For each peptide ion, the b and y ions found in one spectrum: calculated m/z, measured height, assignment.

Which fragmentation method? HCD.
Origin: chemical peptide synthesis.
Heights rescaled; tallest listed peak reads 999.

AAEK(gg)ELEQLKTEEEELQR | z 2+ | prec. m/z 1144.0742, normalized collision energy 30
143.081: 30 [b2]
175.119: 260 [y1]
303.178: 120 [y2]
416.262: 200 [y3]
514.262: 170 [b4]
545.304: 230 [y4]
643.305: 280 [b5]
674.347: 210 [y5]
756.389: 250 [b6]
803.389: 340 [y6]
822.926: 60 [y13(2+)]
885.431: 200 [b7]
887.447: 80 [y14(2+)]
932.432: 240 [y7]
1008.516: 400 [y15(2+)]
1013.490: 210 [b8]
1033.480: 999 [y8]
1073.037: 210 [y16(2+)]
1108.556: 170 [y17(2+)]
1126.574: 460 [b9]
1161.575: 849 [y9]
1254.669: 90 [b10]
1274.659: 430 [y10]
1355.717: 50 [b11]
1402.717: 400 [y11]
1531.760: 320 [y12]
1613.802: 40 [b13]
1644.844: 200 [y13]
1773.886: 110 [y14]

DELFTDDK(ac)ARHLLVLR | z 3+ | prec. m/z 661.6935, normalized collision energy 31
175.119: 50 [y1]
245.077: 390 [b2]
358.161: 110 [b3]
489.322: 20 [y8(2+)]
500.355: 20 [y4]
574.375: 140 [y9(2+)]
613.440: 20 [y5]
631.888: 190 [y10(2+)]
689.402: 180 [y11(2+)]
739.926: 759 [y12(2+)]
750.498: 10 [y6]
813.460: 999 [y13(2+)]
870.002: 380 [y14(2+)]
934.523: 10 [y15(2+)]

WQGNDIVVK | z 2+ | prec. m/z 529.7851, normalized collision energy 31
147.113: 200 [y1]
246.181: 230 [y2]
315.145: 140 [b2]
345.250: 220 [y3]
458.334: 130 [y4]
573.361: 50 [y5]
601.237: 10 [b5]
687.404: 50 [y6]
744.425: 999 [y7]
872.484: 250 [y8]